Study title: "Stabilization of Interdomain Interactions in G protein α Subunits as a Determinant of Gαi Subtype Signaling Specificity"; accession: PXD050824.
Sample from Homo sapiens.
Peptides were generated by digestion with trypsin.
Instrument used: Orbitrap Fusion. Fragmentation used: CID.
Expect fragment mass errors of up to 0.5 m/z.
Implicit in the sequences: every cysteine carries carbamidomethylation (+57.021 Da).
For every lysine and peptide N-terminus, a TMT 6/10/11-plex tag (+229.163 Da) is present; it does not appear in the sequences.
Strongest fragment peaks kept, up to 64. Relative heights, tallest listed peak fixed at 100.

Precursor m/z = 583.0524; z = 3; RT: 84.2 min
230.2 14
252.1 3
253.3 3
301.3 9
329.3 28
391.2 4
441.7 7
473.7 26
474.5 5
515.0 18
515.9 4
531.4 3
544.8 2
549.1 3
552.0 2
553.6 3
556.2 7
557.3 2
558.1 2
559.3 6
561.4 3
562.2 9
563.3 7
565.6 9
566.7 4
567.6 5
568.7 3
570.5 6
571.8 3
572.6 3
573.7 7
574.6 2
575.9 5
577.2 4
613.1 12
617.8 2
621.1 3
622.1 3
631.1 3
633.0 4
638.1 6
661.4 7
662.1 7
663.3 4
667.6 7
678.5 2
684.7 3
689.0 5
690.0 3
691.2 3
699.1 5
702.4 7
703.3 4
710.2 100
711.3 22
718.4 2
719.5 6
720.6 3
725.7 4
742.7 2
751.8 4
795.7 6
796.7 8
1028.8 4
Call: VPPPVPTKPK [strong, 95%]
Modifications: only the fixed ones
Chemical formula: C75[13C]12H146N15[15N]3O18
Monoisotopic mass: 1746.1376 Da
Share of listed intensity explained: 44%
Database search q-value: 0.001
Protein: Apoptosis-stimulating of p53 protein 2 (TP53BP2, Q13625)
Position in protein: 498-507
Measured neutral mass: 1746.135 Da
Order taken from the database: P4-V5, P6-K10
Peak annotations: {"a(1)": 301.3, "b(1)": 329.3, "y(9)^3 or y(2)": 473.7, "y(5)^2": 515.0, "y(7)^2": 613.1, "y(9)^2": 710.2, "b(5)": 719.5, "b(5)+i": 720.6, "y(5)": 1028.8}